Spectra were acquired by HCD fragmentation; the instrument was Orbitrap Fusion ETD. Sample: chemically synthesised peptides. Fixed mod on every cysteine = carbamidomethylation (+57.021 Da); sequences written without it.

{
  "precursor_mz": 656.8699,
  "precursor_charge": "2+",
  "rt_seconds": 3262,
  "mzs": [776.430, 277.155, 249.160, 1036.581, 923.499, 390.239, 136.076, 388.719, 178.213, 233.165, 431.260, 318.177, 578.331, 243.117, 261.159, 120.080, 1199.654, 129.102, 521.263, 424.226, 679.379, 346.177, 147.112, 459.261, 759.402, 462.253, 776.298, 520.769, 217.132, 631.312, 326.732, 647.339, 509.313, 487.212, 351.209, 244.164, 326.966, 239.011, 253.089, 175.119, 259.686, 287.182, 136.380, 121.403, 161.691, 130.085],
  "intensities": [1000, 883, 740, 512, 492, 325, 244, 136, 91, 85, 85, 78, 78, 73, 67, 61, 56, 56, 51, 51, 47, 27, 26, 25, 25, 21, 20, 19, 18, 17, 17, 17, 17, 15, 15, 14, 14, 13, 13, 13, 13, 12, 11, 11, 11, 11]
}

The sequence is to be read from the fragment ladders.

The uncharged mass of the precursor at m/z 656.8699 (2+) is 1311.725 Da.

y series, read from the C-terminus, starting from water plus a proton (19.018):
y1 147.112: +128.094 = K
y2 261.159: +114.047 = N
y3 318.177: +57.018 = G
y4 431.260: +113.083 = L/I
y5 578.331: +147.071 = F
y6 679.379: +101.048 = T
y7 776.430: +97.051 = P
y8 923.499: +147.069 = F
y9 1036.581: +113.082 = L/I
y10 1199.654: +163.073 = Y
Spacing between the final y ion and MH+: 113.08 = L/I

Here is the b series, read from the N-terminus and starting from a proton (1.007):
b2 277.155: +276.148 = a gap consistent with L/I + Y
b3 390.239: +113.084 = L/I

The assignment is LYLFPTFLGNK, and calculation gives its mass as 1311.723 Da. The steps do not tell L from I, so the letters chosen there are not shown by the ladders.

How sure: 99%
Peak identities: 147.112 is y1; 261.159 is y2; 318.177 is y3; 431.260 is y4; 578.331 is y5; 679.379 is y6; 776.430 is y7; 388.719 is y7²⁺; 923.499 is y8; 462.253 is y8²⁺; 1036.581 is y9; 1199.654 is y10; 277.155 is b2; 390.239 is b3; 129.102 is y1-H2O; 130.085 is y1-NH3; 759.402 is y7-NH3; 249.160 is a2; 346.177 is internal FPT; 424.226 is internal YLF; 459.261 is internal LFPT; 120.080 is imm F; 136.076 is imm Y